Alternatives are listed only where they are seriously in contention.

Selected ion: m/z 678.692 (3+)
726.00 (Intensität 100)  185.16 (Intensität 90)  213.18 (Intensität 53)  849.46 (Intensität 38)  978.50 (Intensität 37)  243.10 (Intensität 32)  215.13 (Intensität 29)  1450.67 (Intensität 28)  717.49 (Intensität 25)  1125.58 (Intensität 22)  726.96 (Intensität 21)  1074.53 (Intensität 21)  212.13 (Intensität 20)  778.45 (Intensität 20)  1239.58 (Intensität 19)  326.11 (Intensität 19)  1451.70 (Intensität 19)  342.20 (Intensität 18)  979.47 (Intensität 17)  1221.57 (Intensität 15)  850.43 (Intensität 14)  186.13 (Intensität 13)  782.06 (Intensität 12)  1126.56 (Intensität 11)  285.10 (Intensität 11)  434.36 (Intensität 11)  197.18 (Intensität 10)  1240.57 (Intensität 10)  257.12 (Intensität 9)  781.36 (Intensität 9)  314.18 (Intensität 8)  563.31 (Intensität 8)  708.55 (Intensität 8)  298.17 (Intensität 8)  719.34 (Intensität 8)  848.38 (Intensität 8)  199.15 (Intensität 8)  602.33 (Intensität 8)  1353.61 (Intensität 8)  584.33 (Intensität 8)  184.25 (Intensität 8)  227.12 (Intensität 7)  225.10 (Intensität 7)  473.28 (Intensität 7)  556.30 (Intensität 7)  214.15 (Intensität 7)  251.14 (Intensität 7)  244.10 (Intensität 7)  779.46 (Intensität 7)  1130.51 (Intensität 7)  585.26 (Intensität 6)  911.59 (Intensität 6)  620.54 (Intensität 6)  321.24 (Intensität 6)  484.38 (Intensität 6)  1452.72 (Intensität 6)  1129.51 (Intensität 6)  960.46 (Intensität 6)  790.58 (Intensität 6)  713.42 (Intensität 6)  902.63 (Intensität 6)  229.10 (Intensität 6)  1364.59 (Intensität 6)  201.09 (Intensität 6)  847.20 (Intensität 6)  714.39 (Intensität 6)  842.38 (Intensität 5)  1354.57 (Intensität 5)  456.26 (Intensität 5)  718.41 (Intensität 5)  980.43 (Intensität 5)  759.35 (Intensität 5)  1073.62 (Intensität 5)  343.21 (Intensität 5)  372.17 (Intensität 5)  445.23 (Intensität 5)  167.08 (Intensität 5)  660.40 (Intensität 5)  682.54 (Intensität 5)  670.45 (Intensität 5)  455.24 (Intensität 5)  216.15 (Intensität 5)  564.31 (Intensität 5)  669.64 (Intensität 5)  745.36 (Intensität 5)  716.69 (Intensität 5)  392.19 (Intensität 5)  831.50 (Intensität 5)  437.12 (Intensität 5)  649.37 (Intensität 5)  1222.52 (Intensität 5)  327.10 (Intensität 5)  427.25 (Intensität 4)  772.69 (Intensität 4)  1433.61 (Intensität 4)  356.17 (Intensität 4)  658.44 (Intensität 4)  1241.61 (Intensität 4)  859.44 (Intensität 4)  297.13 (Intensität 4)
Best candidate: VLELEPNNFEATNELR(+10)K(+8)
Chance of being right: 0.99
Formula: C76[13C]12H142N18[15N]6O30; Matched intensity: 54%; Backbone bonds with an ion: 13 of 16; Organism: Homo sapiens; Observed mass: 2033.054 Da; Stretches of unproven order: V1-L2, T12-N13, R16-K17
Assigned peaks: 185.16 -> a2, 213.18 -> b2, 314.18 -> a3, 321.24 -> y2, 342.20 -> b3, 427.25 -> a4, 434.36 -> y3, 556.30 -> a5, 563.31 -> y4, 584.33 -> b5, 660.40 -> y5-NH3, 726.00 -> y12++, 778.45 -> y6, 779.46 -> y6 isotope, 781.36 -> y13-H2O++, 790.58 -> y13++, 831.50 -> y7-H2O, 848.38 -> b15-H2O++, 849.46 -> y7, 850.43 -> y7 isotope, 911.59 -> y15++, 960.46 -> y8-H2O, 978.50 -> y8, 979.47 -> y8 isotope, 1125.58 -> y9, 1126.56 -> y9 isotope, 1221.57 -> y10-H2O, 1222.52 -> y10-H2O isotope, 1239.58 -> y10, 1240.57 -> y10 isotope, 1353.61 -> y11, 1354.57 -> y11 isotope, 1450.67 -> y12, 1451.70 -> y12 isotope

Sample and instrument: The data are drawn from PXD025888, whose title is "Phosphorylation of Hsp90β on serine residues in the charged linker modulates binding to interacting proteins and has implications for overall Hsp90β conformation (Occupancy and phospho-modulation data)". Species: Homo sapiens. The instrument was Orbitrap Fusion. Fragment m/z values are accurate only to about 0.5.